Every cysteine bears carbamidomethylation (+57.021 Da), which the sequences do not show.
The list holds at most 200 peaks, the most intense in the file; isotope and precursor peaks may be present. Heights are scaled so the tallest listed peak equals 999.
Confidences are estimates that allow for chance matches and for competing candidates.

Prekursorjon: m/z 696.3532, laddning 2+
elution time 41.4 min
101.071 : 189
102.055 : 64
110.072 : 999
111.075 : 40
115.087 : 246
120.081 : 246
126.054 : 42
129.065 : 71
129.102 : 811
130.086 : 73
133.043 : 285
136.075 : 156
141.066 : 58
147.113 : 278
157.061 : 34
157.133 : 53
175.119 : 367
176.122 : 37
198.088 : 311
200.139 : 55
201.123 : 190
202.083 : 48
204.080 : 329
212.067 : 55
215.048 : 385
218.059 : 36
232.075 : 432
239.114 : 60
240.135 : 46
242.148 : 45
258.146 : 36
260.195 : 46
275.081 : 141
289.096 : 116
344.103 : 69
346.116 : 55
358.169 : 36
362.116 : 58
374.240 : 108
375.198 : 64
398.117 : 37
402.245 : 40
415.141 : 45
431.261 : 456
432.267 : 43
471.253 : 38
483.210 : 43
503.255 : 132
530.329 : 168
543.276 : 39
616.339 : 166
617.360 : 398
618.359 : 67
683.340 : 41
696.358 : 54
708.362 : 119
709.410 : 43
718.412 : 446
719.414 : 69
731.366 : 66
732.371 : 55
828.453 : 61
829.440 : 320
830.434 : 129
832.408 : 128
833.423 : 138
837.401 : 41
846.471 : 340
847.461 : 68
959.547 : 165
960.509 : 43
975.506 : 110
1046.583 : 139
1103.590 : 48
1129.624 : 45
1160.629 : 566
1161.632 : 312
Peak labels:
ion	m/z
immonium Q	101.071
y_1-H2O	129.102
y_1-NH3	130.086
immonium C(cam)	133.043
y_1	147.113
int. SI	201.123
int. GGS	202.083
a_2	204.080
int. CG	218.059
b_2	232.075
int. GSI-H2O	240.135
int. IQ	242.148
int. GSI	258.146
y_2	260.195
int. CGG	275.081
b_3	289.096
b_4	346.116
int. SVGN	358.169
int. CGGS	362.116
y_3	374.240
b_5-H2O	415.141
y_4	431.261
y_4 isotope	432.267
y_5	530.329
y_6	617.360
y_6 isotope	618.359
y_7	718.412
y_7 isotope	719.414
y_8-H2O	828.453
y_8-NH3	829.440
y_8	846.471
y_9	959.547
y_10	1046.583
y_12	1160.629
y_12 isotope	1161.632
Candidate: ACGGSIQTSVGNLK, probability 99%
Modified residues: only the fixed ones; Elemental formula: C56H98N18O21S; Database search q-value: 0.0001; Protein: T-complex protein 1 subunit eta (DPMN_098689, A0A9D4R5W8); Residues: 18-31; Organism: Dreissena polymorpha
Another precursor seems to contribute: KATMQFEQCQTDLQAER (3+), giving y_1 175.119, b_2 200.139, y_3 375.198, y_4 503.255, y_5 616.339, y_6 731.366

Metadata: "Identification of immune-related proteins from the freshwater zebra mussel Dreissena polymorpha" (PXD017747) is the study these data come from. Sample origin: Dreissena polymorpha. Protease for the digest: trypsin. Instrument: Q Exactive HF.